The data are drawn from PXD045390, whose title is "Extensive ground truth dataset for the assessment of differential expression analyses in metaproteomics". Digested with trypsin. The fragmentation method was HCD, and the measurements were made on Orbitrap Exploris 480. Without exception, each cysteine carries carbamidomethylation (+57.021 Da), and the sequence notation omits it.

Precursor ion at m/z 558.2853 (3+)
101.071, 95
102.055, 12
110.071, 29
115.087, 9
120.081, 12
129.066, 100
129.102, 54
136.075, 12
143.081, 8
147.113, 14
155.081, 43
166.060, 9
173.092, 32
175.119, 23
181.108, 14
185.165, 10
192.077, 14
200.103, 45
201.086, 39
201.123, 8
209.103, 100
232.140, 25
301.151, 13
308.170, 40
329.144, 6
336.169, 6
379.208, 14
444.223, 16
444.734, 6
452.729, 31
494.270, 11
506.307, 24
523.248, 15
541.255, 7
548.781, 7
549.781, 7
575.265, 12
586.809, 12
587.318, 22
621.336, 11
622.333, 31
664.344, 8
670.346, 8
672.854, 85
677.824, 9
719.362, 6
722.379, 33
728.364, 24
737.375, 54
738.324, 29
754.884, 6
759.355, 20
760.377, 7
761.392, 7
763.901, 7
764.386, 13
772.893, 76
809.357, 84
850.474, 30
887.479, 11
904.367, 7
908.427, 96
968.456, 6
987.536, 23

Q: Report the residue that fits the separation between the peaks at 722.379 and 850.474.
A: For a gap of 128.095, the match is lysine (K), with residue mass 128.095.

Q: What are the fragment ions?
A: [(175.119, "y1 +R"), (506.307, "y4 +FLA"), (621.336, "y5 +D"), (722.379, "y6 +T"), (850.474, "y7 +K"), (987.536, "y8 +H"), (494.270, "y8++"), (586.809, "y10++ +NA"), (622.333, "y11++ +A"), (672.854, "y12++ +T"), (737.375, "y13++ +E"), (772.893, "y14++ +A"), (129.066, "b2 +GA"), (200.103, "b3 +A"), (329.144, "b4 +E"), (664.344, "y12-NH3++"), (728.364, "y13-H2O++"), (764.386, "y14-NH3++"), (575.265, "b12-H2O++"), (101.071, "a2"), (301.151, "a4"), (115.087, "int(AA-CO)"), (143.081, "int(AA)"), (155.081, "int(TA-H2O)"), (173.092, "int(TA)"), (181.108, "int(AH-CO)"), (201.086, "int(AE)"), (209.103, "int(AH)"), (102.055, "imm(E)"), (110.071, "imm(H)"), (120.081, "imm(F)")]

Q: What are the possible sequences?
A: GAAETANAHKTDFLAR
Probability correct: 99%

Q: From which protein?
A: histidine kinase (RL0769, Q1ML90, Rhizobium johnstonii), residues 1069 to 1084; it is shared, with other genes numbering 18.

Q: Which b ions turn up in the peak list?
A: b2, b3 and b4.

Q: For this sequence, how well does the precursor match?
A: Computed m/z 558.2849, giving +0.7 ppm error.